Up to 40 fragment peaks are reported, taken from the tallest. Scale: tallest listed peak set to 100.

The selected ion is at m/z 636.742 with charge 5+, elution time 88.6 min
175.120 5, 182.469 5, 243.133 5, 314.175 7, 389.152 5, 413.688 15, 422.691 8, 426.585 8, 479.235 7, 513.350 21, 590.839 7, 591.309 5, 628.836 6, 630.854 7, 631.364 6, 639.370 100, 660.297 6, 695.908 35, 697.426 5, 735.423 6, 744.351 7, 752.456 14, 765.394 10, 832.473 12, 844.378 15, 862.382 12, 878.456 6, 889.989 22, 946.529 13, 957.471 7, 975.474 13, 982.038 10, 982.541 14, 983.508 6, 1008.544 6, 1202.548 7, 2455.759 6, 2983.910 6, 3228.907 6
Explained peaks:
175.120	y1
243.133	internal LE
314.175	internal LEA
389.152	internal LDC(cam)
422.691	b9-18(2+)
426.585	y11(3+)
479.235	b10-18(2+)
513.350	y4
590.839	y10(2+)
630.854	y11-17(2+)
631.364	y16(3+)
639.370	y11(2+)
660.297	b7
695.908	y12(2+)
752.456	y13(2+)
832.473	y14(2+)
844.378	b9-18
862.382	b9
889.989	y15(2+)
946.529	y16(2+)
957.471	b10-18
975.474	b10
982.038	y17(2+)
982.541	y17(2+)+i
Best match: (cam)-KDGSASGTTLLEALDC(cam)ILPPTRPTDKPLR
Est. probability: 30%
Alternatives: K(cam)DGSASGTTLLEALDC(cam)ILPPTRPTDKPLR (confidence 5%)
The fragments leave the site open.
Precursor neutral mass: 3178.674 Da

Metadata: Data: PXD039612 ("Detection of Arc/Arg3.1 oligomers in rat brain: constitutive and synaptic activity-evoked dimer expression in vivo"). The analysed material came from Rattus norvegicus. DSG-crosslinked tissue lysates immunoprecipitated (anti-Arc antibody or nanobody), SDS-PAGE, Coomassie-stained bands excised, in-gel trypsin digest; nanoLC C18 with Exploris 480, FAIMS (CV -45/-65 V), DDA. Enzyme: trypsin. Tandem mass spectra were obtained on Orbitrap Exploris 480 by means of HCD fragmentation.